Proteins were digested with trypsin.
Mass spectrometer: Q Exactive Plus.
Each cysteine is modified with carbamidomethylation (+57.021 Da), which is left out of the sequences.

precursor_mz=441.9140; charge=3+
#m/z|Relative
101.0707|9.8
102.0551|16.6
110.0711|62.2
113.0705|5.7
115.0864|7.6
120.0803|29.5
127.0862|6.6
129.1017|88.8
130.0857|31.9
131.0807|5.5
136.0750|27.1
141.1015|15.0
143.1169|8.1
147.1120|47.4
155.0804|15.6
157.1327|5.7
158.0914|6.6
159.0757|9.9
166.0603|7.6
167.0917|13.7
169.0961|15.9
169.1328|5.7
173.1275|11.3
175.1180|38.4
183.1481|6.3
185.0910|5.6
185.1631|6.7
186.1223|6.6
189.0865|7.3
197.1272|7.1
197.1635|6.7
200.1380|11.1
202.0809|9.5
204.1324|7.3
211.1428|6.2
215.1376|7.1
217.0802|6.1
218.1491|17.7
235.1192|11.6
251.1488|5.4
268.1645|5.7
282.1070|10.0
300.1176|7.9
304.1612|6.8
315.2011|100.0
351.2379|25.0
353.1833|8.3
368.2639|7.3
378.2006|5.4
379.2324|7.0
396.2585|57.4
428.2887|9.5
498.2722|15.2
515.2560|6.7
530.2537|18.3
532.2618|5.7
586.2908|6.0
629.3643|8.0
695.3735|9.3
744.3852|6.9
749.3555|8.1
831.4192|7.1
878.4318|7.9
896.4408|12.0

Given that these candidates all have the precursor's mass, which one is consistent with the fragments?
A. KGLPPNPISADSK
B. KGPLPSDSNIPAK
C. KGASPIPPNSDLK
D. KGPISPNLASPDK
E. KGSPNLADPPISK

B (KGPLPSDSNIPAK).

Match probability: 99%
Assignments: 129.1017: y1-H2O, 130.0857: y1-NH3, 147.1120: y1, 169.0961: b2-NH3, 186.1223: b2, 200.1380: y2-H2O, 218.1491: y2, 268.1645: int. GPL, 282.1070: int. PSD-H2O, 300.1176: int. PSD, 315.2011: y3, 368.2639: a4, 379.2324: b4-NH3, 396.2585: b4, 428.2887: y4, 629.3643: y6, 695.3735: b7, 744.3852: y7, 831.4192: y8, 878.4318: b9-H2O, 896.4408: b9